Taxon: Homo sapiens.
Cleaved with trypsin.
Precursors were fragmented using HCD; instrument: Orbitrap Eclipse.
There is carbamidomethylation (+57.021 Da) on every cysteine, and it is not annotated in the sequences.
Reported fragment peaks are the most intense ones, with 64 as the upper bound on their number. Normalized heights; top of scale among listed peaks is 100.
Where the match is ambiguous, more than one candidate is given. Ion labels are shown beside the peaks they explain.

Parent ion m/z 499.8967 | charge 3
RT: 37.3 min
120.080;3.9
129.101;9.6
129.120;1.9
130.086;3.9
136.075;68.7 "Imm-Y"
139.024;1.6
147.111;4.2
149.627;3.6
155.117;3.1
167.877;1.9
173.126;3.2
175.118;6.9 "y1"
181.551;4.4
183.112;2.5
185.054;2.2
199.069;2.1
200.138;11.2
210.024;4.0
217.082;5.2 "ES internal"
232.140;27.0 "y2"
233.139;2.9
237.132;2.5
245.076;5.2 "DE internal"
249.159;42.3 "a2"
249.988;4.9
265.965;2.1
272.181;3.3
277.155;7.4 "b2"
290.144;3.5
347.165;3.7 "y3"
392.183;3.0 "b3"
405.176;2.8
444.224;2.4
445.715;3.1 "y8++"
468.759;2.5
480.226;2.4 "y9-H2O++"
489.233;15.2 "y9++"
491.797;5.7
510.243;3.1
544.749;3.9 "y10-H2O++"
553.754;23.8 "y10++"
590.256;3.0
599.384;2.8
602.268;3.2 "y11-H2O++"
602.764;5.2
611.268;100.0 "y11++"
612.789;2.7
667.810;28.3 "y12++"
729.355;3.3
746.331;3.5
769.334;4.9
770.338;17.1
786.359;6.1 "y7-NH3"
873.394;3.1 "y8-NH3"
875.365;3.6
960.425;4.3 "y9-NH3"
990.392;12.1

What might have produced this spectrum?
YLDESSGGWRDGR
Match confidence: 99%